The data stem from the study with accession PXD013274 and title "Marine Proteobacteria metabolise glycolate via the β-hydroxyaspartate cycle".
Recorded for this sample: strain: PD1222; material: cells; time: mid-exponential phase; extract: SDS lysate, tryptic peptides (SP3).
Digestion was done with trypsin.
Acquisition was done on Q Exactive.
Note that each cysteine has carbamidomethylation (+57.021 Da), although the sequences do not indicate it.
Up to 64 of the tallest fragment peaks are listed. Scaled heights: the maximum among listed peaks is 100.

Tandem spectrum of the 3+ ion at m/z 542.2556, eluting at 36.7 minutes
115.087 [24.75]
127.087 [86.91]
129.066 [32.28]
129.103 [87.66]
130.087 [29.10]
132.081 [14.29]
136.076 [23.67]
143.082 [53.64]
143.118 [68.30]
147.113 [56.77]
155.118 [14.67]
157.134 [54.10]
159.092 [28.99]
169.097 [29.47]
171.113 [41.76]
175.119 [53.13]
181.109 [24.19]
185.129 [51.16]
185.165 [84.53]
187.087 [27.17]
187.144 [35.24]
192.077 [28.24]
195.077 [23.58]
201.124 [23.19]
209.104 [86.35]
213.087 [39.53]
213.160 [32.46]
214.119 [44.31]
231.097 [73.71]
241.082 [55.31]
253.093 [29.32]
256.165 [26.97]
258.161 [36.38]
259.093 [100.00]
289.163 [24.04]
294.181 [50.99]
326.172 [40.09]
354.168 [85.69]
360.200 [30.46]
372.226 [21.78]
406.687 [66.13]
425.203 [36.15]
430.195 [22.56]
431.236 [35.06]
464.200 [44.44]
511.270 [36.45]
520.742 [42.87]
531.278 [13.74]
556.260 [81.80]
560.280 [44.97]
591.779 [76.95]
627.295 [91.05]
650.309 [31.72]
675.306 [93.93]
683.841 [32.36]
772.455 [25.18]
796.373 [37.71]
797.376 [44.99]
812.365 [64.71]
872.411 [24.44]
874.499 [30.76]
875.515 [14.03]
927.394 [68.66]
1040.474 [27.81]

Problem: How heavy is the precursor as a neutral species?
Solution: The expression (m/z − 1.00728) × 3 evaluates to 1623.745 Da.

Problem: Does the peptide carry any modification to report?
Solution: Nope.

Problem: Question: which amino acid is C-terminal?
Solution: Arginine (R).

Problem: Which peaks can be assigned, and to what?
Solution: y1 +R (175.119); y3 +GG (289.163); y4 +A (360.200); y5 +A (431.236); y6 +E (560.280); y7 +D (675.306); y8 +H (812.365); y8(2+) (406.687); y9 +D (927.394); y9(2+) (464.200); y10 +L (1040.474); y10(2+) (520.742); y11(2+) +A (556.260); y12(2+) +A (591.779); y13(2+) +A (627.295); y14(2+) +I (683.841); b2 +EE (259.093); b2-H2O (241.082); b3-H2O (354.168); b4-H2O (425.203); a2 (231.097); internal AA-CO (115.087); internal AG (129.066); internal AA (143.082); internal IA-CO (157.134); internal IA (185.129); internal AAA (214.119); internal DH (253.093); internal IAA (256.165)

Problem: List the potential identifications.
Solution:
1. EEIAAALDHDEAAGGR [very strong, 99%]

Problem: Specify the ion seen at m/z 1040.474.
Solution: The identity of the m/z 1040.474 peak is y10: the last 10 residues (LDHDEAAGGR), charge 1+.

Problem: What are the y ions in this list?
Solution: y1, y3, y4, y5, y6, y7, y8, y9, y10, y11, y12, y13 and y14.